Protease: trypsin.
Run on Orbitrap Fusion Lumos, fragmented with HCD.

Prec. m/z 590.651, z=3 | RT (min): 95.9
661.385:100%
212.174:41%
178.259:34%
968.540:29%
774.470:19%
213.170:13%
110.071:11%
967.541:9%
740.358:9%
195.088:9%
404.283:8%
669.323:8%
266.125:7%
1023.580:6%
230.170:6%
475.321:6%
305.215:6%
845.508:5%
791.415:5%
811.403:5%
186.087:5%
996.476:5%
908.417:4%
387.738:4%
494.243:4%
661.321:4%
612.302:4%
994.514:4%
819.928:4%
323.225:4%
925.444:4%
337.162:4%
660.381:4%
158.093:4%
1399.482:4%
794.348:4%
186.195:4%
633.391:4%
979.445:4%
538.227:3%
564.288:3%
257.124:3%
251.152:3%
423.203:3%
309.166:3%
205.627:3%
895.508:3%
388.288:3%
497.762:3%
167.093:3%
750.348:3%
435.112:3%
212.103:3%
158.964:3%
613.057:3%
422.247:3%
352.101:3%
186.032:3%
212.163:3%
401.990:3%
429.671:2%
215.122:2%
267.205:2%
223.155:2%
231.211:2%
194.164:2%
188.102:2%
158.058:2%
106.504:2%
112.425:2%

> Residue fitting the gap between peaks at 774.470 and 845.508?
The observed gap, 71.038, agrees with the residue mass of alanine (A), 71.037.

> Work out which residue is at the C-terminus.
The residue is leucine or isoleucine (L/I).

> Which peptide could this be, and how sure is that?
(tmtpro)-VADALANAAGHLDDL, near certain

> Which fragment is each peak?
612.302: y5 | 669.323: y6 | 740.358: y7 | 811.403: y8 | 925.444: y9 | 996.476: y10 | 404.283: b1 | 475.321: b2 | 661.385: b4 | 774.470: b5 | 845.508: b6 | 819.928: b14 2+ | 908.417: y9-NH3 | 979.445: y10-NH3 | 633.391: a4 | 257.124: internal ANA | 266.125: internal AGH | 337.162: internal AAGH | 423.203: internal GHLD | 110.071: Imm-H | 305.215: intact tag

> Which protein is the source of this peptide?
Alpha globin 1 (Hba-a1, Q91VB8), residues 63 to 77 (not unique: other genes encoding it, 5).

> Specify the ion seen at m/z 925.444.
m/z 925.444 is assigned as y9, that is, the last 9 residues (NAAGHLDDL), charge 1+.